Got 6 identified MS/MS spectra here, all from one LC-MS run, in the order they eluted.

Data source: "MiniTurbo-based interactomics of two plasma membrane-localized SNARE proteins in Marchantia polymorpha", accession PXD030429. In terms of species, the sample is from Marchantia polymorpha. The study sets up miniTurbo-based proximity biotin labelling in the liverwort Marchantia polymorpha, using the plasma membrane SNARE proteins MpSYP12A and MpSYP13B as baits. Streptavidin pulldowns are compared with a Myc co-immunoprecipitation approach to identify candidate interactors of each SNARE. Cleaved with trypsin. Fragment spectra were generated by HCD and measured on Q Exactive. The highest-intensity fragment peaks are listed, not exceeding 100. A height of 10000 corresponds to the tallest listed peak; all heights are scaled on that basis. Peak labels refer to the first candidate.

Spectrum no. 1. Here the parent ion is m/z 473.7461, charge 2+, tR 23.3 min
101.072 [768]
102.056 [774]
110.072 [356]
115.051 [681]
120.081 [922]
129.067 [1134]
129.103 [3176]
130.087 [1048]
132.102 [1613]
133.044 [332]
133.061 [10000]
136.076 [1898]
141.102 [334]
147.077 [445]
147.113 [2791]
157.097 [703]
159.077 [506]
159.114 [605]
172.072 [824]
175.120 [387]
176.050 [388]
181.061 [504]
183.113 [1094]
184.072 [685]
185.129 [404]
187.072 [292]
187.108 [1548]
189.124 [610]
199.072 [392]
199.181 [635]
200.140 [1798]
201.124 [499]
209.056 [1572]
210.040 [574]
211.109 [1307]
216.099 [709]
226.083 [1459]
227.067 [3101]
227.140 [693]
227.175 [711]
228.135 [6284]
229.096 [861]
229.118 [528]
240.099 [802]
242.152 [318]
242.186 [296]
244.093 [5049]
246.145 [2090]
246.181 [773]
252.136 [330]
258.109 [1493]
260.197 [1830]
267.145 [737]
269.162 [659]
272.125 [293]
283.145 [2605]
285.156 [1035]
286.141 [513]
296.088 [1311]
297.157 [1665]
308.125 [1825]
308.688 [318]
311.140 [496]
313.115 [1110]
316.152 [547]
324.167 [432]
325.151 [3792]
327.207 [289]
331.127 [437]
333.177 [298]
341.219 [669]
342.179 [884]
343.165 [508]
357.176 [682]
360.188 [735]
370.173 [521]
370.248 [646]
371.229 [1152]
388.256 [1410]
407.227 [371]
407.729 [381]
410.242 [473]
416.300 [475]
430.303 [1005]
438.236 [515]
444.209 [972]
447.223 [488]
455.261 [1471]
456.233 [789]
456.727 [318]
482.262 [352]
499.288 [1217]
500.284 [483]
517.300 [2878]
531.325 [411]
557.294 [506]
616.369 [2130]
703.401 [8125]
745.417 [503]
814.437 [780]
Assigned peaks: y1+ = 147.113; y2+ = 260.197; y3+ = 388.256; y4+ = 517.300; y5+ = 616.369; y5++ = 308.688; y6+ = 703.401; b2+ = 244.093; b3+ = 331.127; y1-H2O+ = 129.103; y1-NH3+ = 130.087; y2-H2O+ = 242.186; y3-H2O+ = 370.248; y3-NH3+ = 371.229; y4-H2O+ = 499.288; y7-NH3+ = 814.437; y7-H2O++ = 407.227; b2-H2O+ = 226.083; b2-NH3+ = 227.067; b3-H2O+ = 313.115; a2+ = 216.099; int SVE = 316.152; int VEQ = 357.176; int QSVE = 444.209; Q immonium = 101.072; E immonium = 102.056; y7-H2O++ iso1 = 407.729
Likeliest peptide: DQSVEQLK (99%)
Chemical formula: C39H67N11O16
Precursor mass error: +1.0 ppm
Cleavages seen: 6 of 7

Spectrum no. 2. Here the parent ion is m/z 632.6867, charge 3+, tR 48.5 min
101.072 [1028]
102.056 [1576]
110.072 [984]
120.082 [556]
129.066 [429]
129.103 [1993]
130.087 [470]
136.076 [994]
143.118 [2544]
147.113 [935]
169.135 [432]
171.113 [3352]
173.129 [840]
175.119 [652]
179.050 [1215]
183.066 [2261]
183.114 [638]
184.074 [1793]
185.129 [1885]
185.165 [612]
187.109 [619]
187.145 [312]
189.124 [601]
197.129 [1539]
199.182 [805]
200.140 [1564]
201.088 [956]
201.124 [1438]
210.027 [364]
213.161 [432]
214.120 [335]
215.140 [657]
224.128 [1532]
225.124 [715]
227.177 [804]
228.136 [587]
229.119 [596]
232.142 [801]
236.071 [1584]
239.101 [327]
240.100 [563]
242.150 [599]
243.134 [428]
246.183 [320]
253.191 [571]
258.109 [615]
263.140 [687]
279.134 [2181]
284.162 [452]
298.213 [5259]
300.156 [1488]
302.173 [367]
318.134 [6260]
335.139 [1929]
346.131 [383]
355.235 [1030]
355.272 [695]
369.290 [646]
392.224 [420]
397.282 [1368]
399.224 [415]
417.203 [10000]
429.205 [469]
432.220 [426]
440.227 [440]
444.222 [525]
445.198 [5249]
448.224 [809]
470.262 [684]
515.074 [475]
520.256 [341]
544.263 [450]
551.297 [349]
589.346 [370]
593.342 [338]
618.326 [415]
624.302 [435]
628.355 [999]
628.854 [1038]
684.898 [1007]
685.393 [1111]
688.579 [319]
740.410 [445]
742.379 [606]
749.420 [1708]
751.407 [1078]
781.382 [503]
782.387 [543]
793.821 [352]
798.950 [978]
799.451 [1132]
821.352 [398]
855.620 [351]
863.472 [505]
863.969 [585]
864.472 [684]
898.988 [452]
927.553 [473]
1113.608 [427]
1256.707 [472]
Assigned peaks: y1+ = 147.113; y9+ = 927.553; y13++ = 628.355; y14++ = 684.898; y15++ = 749.420; y16++ = 798.950; y17++ = 863.472; y18++ = 898.988; b2+ = 171.113; b3+ = 300.156; b4+ = 399.224; y1-H2O+ = 129.103; y1-NH3+ = 130.087; y15-H2O++ = 740.410; a2+ = 143.118; E immonium = 102.056; y13++ iso1 = 628.854; y16++ iso1 = 799.451; y17++ iso1 = 863.969; y17++ iso2 = 864.472
Likeliest peptide: VAEVELAADAGEKAPVAKK (99%)
Chemical formula: C83H142N22O28
Precursor mass error: +1.0 ppm
Cleavages seen: 8 of 18

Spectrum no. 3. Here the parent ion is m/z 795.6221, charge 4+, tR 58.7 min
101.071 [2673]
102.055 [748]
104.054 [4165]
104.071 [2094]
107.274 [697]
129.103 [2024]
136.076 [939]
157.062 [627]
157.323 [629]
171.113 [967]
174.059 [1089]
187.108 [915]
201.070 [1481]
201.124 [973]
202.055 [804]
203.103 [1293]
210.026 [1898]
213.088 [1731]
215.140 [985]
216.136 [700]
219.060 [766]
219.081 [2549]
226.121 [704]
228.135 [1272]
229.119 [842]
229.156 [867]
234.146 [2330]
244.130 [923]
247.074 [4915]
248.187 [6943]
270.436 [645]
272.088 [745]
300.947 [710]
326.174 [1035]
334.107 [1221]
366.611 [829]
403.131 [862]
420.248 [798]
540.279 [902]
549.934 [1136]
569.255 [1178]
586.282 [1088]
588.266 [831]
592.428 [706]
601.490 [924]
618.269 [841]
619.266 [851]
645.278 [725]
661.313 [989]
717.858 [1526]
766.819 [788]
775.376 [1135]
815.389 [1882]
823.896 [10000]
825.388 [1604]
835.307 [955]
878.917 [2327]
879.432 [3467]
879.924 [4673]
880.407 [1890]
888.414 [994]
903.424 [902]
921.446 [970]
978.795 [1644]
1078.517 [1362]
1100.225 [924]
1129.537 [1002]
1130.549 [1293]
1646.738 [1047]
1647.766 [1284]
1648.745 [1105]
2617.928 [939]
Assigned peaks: y2+ = 234.146; y4+ = 420.248; y10+ = 1078.517; y12++ = 661.313; y13++ = 717.858; y14++ = 775.376; y15++ = 823.896; b2+ = 247.074; b3+ = 334.107; b8+ = 835.307; b12++ = 618.269; y1-H2O+ = 129.103; y2-H2O+ = 216.136; y15-NH3++ = 815.389; y16-H2O++ = 878.917; b4-H2O+ = 403.131; b13-NH3++ = 645.278; a2+ = 219.081; int PDI = 326.174; int PDIQD = 569.255; Q immonium = 101.071; E immonium = 102.055; M immonium = 104.054
Likeliest peptide: MDSSADLDKASNAVQPDIQDSEANEKSVSK (90%)
Chemical formula: C128H211N37O55S
Precursor mass error: +0.7 ppm
Cleavages seen: 11 of 29

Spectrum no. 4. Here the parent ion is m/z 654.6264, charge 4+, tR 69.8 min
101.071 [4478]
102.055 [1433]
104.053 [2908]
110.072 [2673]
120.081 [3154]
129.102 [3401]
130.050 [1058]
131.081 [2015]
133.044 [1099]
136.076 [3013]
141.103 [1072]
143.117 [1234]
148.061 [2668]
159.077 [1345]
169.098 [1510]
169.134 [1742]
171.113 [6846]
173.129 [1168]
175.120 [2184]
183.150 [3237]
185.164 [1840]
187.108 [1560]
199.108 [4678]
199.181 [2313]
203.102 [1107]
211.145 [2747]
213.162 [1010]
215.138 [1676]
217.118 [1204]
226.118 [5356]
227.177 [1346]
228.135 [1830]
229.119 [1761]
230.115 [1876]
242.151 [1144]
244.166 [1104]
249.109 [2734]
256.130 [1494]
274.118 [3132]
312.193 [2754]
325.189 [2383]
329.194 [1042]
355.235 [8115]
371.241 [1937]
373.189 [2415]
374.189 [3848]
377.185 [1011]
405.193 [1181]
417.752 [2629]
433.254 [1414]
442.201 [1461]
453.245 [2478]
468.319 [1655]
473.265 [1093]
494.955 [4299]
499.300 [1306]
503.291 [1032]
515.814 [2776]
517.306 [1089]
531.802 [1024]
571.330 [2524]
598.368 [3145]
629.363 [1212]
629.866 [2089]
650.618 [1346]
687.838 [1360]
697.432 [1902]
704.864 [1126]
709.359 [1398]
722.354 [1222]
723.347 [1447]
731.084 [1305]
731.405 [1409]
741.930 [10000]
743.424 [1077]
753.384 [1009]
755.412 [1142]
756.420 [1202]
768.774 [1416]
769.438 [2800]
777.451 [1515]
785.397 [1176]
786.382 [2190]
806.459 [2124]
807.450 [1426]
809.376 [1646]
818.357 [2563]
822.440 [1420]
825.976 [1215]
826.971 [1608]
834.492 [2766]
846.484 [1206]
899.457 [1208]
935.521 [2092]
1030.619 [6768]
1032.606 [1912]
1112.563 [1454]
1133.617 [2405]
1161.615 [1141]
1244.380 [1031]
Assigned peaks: y1+ = 175.120; y3+ = 371.241; y4+ = 499.300; y5+ = 598.368; y6+ = 697.432; y7+ = 834.492; y7++ = 417.752; y9+ = 1030.619; y9++ = 515.814; y13++ = 741.930; y13+++ = 494.955; y14++ = 777.451; y15++ = 825.976; y20+++ = 731.084; y21+++ = 768.774; y22+++ = 806.459; y23++++ = 629.363; b2+ = 199.108; b3+ = 312.193; b10++ = 531.802; y10-NH3++ = 571.330; a2+ = 171.113; int SPA = 256.130; int PQV = 325.189; int PVHV = 433.254; int PQVQ = 453.245; Q immonium = 101.071; E immonium = 102.055; H immonium = 110.072
Likeliest peptide: TPLLAREPSPAPQVQPVHVVQPVR (99%)
Chemical formula: C118H195N35O32
Precursor mass error: +2.2 ppm
Cleavages seen: 14 of 23

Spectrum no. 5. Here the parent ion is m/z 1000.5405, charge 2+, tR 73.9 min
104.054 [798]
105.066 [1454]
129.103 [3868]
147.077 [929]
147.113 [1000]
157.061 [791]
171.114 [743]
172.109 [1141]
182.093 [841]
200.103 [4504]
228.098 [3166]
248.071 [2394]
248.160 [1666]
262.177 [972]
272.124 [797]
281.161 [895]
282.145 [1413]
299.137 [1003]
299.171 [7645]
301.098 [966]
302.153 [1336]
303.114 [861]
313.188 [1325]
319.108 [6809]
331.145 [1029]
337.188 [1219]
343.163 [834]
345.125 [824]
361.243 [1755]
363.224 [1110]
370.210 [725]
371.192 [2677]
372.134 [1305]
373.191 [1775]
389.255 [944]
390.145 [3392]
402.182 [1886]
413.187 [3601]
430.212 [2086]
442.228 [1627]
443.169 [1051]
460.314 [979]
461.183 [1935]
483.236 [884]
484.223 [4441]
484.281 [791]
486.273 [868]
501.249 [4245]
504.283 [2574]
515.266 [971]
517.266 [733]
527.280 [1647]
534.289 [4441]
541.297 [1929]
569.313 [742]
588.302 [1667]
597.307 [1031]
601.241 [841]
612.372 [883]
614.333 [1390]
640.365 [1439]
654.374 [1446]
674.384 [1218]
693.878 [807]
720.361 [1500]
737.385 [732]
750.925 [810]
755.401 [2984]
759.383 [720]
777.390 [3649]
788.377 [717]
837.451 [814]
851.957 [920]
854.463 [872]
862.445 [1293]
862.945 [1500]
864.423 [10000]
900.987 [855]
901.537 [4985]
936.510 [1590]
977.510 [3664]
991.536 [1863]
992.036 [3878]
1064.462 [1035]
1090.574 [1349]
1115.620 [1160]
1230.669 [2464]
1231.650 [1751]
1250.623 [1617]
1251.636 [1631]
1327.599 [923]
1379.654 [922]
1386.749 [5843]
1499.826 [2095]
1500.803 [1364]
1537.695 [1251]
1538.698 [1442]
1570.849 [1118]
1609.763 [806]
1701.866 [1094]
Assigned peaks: y1+ = 147.113; y2+ = 248.160; y3+ = 361.243; y4+ = 460.314; y8+ = 901.537; y11+ = 1230.669; y13+ = 1386.749; y13++ = 693.878; y14+ = 1499.826; y17++ = 900.987; y18++ = 936.510; b2+ = 200.103; b3+ = 299.171; b4+ = 430.212; b5+ = 501.249; b6+ = 614.333; y1-H2O+ = 129.103; b2-H2O+ = 182.093; b3-H2O+ = 281.161; b3-NH3+ = 282.145; b4-NH3+ = 413.187; b5-H2O+ = 483.236; b5-NH3+ = 484.223; b6-NH3+ = 597.307; a2+ = 172.109; precursor-H2O++ = 991.536; precursor-NH3++ = 992.036; int GVD = 272.124; int AVM = 302.153; int PSK = 313.188; int AVMA = 373.191; int PSKE = 442.228; int PSKEV = 541.297; M immonium = 104.054
Likeliest peptide: QAVMAIGVDDVPSKEVLTK (99%)
Chemical formula: C87H150N22O29S
Precursor mass error: +0.2 ppm
Cleavages seen: 12 of 18

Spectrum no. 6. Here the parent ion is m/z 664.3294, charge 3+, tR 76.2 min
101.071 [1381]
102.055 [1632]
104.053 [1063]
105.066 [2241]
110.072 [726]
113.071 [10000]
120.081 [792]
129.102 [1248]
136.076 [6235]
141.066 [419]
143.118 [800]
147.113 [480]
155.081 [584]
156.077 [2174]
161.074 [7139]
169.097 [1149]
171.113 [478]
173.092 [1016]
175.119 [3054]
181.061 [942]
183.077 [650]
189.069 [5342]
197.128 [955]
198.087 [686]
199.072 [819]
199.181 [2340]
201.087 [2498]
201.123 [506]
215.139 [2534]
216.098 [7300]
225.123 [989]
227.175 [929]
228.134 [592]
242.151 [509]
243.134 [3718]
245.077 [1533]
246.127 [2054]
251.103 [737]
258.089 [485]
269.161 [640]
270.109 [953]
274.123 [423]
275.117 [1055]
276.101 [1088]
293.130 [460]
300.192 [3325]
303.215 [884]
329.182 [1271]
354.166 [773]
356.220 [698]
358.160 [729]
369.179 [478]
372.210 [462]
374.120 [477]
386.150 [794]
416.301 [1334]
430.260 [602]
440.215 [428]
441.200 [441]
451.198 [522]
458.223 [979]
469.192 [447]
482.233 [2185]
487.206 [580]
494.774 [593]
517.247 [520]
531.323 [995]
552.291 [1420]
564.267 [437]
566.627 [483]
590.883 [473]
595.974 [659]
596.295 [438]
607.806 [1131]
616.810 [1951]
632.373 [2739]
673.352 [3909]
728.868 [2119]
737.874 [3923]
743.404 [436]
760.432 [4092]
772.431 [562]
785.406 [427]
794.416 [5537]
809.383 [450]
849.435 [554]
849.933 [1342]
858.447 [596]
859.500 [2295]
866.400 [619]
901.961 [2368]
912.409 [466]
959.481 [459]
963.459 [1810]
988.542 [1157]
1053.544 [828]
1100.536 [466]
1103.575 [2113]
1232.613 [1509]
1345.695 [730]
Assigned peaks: y1+ = 175.119; y2+ = 303.215; y3+ = 416.301; y4+ = 531.323; y5+ = 632.373; y6+ = 760.432; y7+ = 859.500; y8+ = 988.542; y8++ = 494.774; y9+ = 1103.575; y9++ = 552.291; y10+ = 1232.613; y10++ = 616.810; y11+ = 1345.695; y11++ = 673.352; y12++ = 737.874; y13++ = 794.416; y14++ = 858.447; y15++ = 901.961; b2+ = 189.069; b3+ = 276.101; b5+ = 517.247; y6-NH3+ = 743.404; y6-NH3++ = 372.210; y10-H2O++ = 607.806; y12-H2O++ = 728.868; y13-H2O++ = 785.406; y14-H2O++ = 849.435; y14-NH3++ = 849.933; b3-H2O+ = 258.089; b4-H2O+ = 386.150; a2+ = 161.074; int SQ-H2O = 198.087; int LE-CO = 215.139; int SQ = 216.098; int LE-H2O = 225.123; int VQ = 228.134; int QL = 242.151; int LE = 243.134; int ED = 245.077; int SQL = 329.182; int LEL = 356.220; int LED = 358.160; int EDE = 374.120; int SQLE = 458.223; int ELED = 487.206; Q immonium = 101.071; E immonium = 102.055; M immonium = 104.053
Likeliest peptide: GMSQLELEDEVQTDLKR (99%)
Chemical formula: C82H139N23O32S
Precursor mass error: -0.7 ppm
Cleavages seen: 15 of 16